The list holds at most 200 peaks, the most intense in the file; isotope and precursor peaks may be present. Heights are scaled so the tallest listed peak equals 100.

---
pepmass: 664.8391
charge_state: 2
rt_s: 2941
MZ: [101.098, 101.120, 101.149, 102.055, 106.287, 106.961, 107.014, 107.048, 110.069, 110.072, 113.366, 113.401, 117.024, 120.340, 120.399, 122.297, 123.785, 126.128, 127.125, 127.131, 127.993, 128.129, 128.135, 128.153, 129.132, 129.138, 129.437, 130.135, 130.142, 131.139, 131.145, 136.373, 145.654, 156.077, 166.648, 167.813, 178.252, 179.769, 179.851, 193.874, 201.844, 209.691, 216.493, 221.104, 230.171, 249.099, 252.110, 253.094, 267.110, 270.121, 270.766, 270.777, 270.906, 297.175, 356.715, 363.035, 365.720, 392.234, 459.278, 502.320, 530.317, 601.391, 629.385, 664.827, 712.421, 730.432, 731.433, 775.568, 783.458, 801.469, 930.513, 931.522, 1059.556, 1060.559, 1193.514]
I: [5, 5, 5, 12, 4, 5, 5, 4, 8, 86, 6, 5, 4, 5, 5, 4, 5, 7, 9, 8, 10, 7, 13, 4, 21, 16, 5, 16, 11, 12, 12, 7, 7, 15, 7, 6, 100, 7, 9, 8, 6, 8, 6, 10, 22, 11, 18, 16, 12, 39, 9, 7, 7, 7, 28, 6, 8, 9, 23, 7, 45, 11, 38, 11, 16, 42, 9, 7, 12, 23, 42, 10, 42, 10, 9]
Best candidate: [+229.1629]-TGAAVTAEEHN
Certainty: very high
Competing matches: n/a
PTMs: a TMT 6/10/11-plex tag on the N-terminus; Calculated monoisotopic mass: 1327.6571 Da; Mass error: +4.9 ppm; Backbone bonds with an ion: 7 of 10; Neutral mass: 1327.664 Da; Cleavage: one end was not made by the enzyme; Residues whose order the peaks leave open: T1-A3, H10-N11
Assignments:
270.121: y2
459.278: b3
530.317: b4
629.385: b5
730.432: b6
801.469: b7
930.513: b8
1059.556: b9
252.110: y2-H2O
253.094: y2-NH3
712.421: b6-H2O
783.458: b7-H2O
502.320: a4
601.391: a5
249.099: EH-H2O internal
267.110: EH internal
102.055: immonium E
110.072: immonium H
230.171: cleaved tag
126.128: tag reporter
127.125: tag reporter
127.131: tag reporter
128.129: tag reporter
128.135: tag reporter
129.132: tag reporter
129.138: tag reporter
130.135: tag reporter
130.142: tag reporter
131.139: tag reporter
131.145: tag reporter
731.433: b6+i
931.522: b8+i
1060.559: b9+i

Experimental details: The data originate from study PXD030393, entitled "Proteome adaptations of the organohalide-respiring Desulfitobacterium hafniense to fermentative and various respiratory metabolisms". Species: Desulfitobacterium hafniense DCB-2. Conditions of this sample: strain: DCB-2; material: cells; extract: OFF-Gel peptide fraction; fraction: 02. Proteins were digested with trypsin. The instrument in this experiment was Orbitrap Fusion Lumos; ions were fragmented by HCD.